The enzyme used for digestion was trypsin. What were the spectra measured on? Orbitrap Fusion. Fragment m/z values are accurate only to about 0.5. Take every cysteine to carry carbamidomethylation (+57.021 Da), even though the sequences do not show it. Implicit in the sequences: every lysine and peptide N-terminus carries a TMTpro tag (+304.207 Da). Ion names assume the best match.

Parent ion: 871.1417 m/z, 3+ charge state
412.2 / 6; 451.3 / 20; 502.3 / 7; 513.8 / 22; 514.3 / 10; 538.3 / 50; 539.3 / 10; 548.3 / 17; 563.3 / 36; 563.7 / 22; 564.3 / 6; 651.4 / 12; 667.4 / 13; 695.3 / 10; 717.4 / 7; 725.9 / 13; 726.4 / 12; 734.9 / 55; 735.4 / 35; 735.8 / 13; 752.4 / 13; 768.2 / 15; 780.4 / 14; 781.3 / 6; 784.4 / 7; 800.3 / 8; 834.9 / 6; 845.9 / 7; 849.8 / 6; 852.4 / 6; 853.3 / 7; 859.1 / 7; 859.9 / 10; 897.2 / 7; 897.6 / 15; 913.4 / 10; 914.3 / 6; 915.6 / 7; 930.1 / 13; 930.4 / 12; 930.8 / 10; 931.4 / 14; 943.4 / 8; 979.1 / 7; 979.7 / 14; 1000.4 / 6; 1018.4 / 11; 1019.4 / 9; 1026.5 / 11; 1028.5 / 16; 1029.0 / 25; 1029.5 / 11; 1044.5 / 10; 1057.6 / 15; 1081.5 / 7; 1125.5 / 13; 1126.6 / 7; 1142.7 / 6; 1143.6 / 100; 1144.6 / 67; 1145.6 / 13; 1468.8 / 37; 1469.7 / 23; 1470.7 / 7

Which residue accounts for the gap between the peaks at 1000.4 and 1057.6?
Gap of 57.2 observed, consistent with residue mass 57.0 for glycine (G).

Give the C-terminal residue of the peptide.
K, that is, lysine.

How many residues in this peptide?
A total of 17 residues.

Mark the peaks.
y1+ 451.3, y2+ 538.3, y3+ 651.4, b3+ 667.4, y10-H2O++ 725.9, y10++ 734.9, y4+ 752.4, b4+ 780.4, b4+ M+1 781.3, y11++ 784.4, y12++ 834.9, a5+ 915.6, b13++ 930.4, b5+ 943.4, y6+ 1000.4, b6-H2O+ 1026.5, b6+ 1044.5, y7+ 1057.6, b16++ 1081.5, b7-H2O+ 1125.5, b7+ 1143.6, b7+ M+1 1144.6, y10+ 1468.8, y10+ M+1 1469.7

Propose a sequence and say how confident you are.
1. SFQIYTVPWQGTM(ox)TLSK (0.99)

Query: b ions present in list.
b3, b4, b5, b6, b7, b13 and b16.

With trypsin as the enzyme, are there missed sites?
Count: 0.

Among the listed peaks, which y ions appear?
y1, y2, y3, y4, y6, y7, y10, y11 and y12.

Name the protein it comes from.
Cystatin-C (CST3, O19092), residues 124 to 140; number of other genes with the same peptide: 1.